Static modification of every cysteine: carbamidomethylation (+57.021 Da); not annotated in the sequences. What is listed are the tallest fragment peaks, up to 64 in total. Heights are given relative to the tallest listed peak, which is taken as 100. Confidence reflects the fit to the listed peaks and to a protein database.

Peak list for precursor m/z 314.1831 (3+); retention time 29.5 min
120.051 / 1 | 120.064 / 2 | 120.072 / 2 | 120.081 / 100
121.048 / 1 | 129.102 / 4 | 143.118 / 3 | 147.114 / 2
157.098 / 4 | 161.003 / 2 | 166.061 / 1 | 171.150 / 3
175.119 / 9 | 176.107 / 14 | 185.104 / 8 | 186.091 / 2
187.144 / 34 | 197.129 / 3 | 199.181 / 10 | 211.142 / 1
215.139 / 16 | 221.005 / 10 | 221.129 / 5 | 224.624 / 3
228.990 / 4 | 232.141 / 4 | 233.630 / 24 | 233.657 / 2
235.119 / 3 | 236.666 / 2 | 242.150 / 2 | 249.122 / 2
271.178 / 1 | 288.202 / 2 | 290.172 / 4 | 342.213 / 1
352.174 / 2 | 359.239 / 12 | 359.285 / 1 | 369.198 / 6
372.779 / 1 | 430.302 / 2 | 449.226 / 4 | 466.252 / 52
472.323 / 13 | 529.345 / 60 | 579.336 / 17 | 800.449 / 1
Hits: {"FTLLPHGR": "99%"}
PTMs: none
Molecular formula: C44H69N13O10
Share of listed intensity explained: 63%
Cleavages seen: 6 of 7
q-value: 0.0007
Neutral mass: 939.527 Da
Stretches of unproven order: F1-T2
Matched peaks:
120.051 / 1 ? | 120.064 / 2 ? | 120.072 / 2 ? | 120.081 / 100 immonium F
121.048 / 1 ? | 129.102 / 4 ? | 143.118 / 3 ? | 147.114 / 2 ?
157.098 / 4 ? | 161.003 / 2 ? | 166.061 / 1 ? | 171.150 / 3 ?
175.119 / 9 y1 | 176.107 / 14 ? | 185.104 / 8 y3(2+) | 186.091 / 2 ?
187.144 / 34 int(TL-CO) | 197.129 / 3 int(TL-H2O) | 199.181 / 10 ? | 211.142 / 1 ?
215.139 / 16 int(TL) | 221.005 / 10 ? | 221.129 / 5 a2 | 224.624 / 3 ?
228.990 / 4 ? | 232.141 / 4 y2 | 233.630 / 24 y4(2+) | 233.657 / 2 ?
235.119 / 3 int(PH) | 236.666 / 2 ? | 242.150 / 2 ? | 249.122 / 2 b2
271.178 / 1 ? | 288.202 / 2 ? | 290.172 / 4 y5(2+) | 342.213 / 1 ?
352.174 / 2 y3-NH3 | 359.239 / 12 ? | 359.285 / 1 ? | 369.198 / 6 y3
372.779 / 1 ? | 430.302 / 2 ? | 449.226 / 4 y4-NH3 | 466.252 / 52 y4
472.323 / 13 ? | 529.345 / 60 ? | 579.336 / 17 y5 | 800.449 / 1 ?

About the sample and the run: The sample: organism: Metallosphaera javensis and Candidatus Micrarchaeota ARM-1; material: whole cells; treatment: co-culture with symbiont ARM-1. Digest: trypsin. The measurements used Orbitrap Exploris 480 as the mass spectrometer and HCD for fragmentation.